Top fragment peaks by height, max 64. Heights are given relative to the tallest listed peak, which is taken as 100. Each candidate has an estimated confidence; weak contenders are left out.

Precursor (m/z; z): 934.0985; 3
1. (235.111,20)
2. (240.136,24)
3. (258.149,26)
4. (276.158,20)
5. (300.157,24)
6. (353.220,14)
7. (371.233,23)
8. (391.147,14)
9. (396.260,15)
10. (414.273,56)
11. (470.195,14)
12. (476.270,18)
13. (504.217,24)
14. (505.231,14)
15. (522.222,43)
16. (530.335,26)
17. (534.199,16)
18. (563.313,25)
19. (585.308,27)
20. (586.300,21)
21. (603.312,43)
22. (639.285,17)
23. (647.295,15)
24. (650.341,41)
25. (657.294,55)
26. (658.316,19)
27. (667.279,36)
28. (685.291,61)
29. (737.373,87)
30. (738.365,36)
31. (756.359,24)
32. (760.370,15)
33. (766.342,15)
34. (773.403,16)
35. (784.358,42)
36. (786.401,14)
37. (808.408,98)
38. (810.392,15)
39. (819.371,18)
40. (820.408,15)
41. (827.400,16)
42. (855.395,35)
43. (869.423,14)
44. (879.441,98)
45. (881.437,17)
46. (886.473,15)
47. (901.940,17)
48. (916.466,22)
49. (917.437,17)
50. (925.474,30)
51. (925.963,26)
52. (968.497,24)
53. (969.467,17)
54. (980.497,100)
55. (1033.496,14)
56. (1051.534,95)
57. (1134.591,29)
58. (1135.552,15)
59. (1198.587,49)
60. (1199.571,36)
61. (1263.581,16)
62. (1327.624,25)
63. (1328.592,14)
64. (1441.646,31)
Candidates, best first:
#1 EKLC(triox)YVALDFENEM(ox)ATAASSSSLEK 90%
Mods: trioxidation on C4 and oxidation on M14; Formula: C117H186N28O47S2; Precursor mass error: +9.6 ppm; Matched intensity: 61%; Cleavages seen: 19 of 24; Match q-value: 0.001; Order taken from the database: E1-K2, D9-E11, S22-L23, E24-K25
Identified fragments:
y2: 276.16
y4: 476.27
y5: 563.31
y6: 650.34
y7: 737.37
y8: 808.41
y9: 879.44
y10: 980.50
y11: 1051.53
y12: 1198.59
y13: 1327.62
y14: 1441.65
b2: 258.15
b3: 371.23
b4: 522.22
b5: 685.29
b6: 784.36
b7: 855.40
b8: 968.50
y23-NH3 2+: 1263.58
b2-H2O: 240.14
b3-H2O: 353.22
b4-H2O: 504.22
b5-H2O: 667.28
b6-H2O: 766.34
a5: 657.29
a7: 827.40
int ALD: 300.16
int LDFE: 505.23

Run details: Species: Homo sapiens. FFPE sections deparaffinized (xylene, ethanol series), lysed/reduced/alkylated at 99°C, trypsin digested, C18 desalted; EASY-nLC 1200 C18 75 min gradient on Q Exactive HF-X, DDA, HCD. Conditions of this sample: material: kidney biopsy, formalin-fixed paraffin-embedded; clinical group: focal segmental glomerulosclerosis (children). Proteins were cut into peptides with trypsin. Fragmentation = HCD.